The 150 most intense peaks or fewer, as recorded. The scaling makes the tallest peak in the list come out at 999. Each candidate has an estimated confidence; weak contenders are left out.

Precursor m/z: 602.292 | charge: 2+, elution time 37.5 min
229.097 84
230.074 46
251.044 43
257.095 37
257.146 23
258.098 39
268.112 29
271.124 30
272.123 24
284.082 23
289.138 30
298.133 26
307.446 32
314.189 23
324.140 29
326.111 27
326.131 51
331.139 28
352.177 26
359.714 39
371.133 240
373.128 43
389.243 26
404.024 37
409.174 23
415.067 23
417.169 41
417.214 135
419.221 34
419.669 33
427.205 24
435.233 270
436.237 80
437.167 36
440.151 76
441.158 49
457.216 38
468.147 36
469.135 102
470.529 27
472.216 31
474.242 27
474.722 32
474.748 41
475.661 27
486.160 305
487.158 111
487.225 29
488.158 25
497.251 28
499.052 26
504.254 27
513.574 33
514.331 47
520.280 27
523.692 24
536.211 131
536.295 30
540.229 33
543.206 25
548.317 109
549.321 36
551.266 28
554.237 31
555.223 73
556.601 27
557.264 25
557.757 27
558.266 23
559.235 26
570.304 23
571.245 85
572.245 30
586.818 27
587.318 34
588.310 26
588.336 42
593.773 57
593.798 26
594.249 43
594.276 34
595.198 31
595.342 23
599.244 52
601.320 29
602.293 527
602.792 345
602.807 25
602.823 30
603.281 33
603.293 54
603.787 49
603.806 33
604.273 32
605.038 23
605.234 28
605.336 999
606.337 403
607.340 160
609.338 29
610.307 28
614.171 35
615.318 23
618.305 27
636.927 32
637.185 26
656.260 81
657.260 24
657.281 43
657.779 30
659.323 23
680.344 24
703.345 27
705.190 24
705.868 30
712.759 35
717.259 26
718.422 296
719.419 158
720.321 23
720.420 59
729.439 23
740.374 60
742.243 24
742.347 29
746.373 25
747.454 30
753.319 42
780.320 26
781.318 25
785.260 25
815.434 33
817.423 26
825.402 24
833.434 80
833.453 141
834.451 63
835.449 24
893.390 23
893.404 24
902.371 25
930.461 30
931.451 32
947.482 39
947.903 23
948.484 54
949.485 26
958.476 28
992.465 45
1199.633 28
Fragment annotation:
| m/z | ion |
|---|---|
| 229.097 | a2 |
| 230.074 | ND internal |
| 257.095 | b2 |
| 331.139 | GIC(cam) internal |
| 359.714 | y6²⁺ |
| 371.133 | b3 |
| 435.233 | y3 |
| 436.237 | y3 M+1 |
| 468.147 | b4-H2O |
| 469.135 | b4-NH3 |
| 474.242 | y8²⁺ |
| 486.160 | b4 |
| 548.317 | y4 |
| 549.321 | y4 M+1 |
| 571.245 | a5 |
| 572.245 | a5 M+1 |
| 588.310 | y5-NH3 |
| 593.773 | parent-NH3²⁺ |
| 594.276 | parent-NH3²⁺ M+1 |
| 599.244 | b5 |
| 602.293 | parent²⁺ |
| 602.792 | parent²⁺ M+1 |
| 605.336 | y5 |
| 606.337 | y5 M+1 |
| 607.340 | y5 M+2 |
| 656.260 | b6 |
| 657.260 | b6 M+1 |
| 718.422 | y6 |
| 719.419 | y6 M+1 |
| 720.420 | y6 M+2 |
| 815.434 | y7-H2O |
| 833.453 | y7 |
| 834.451 | y7 M+1 |
| 835.449 | y7 M+2 |
| 930.461 | y8-NH3 |
| 947.482 | y8 |
Proposed peptide: C(pyrocam)LNDIGIC(cam)KK
Estimated confidence: likely, 75%

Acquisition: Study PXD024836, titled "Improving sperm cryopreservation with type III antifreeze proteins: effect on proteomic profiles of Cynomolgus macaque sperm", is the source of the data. The peptides come from proteins digested with trypsin. The peptides were measured on timsTOF Pro.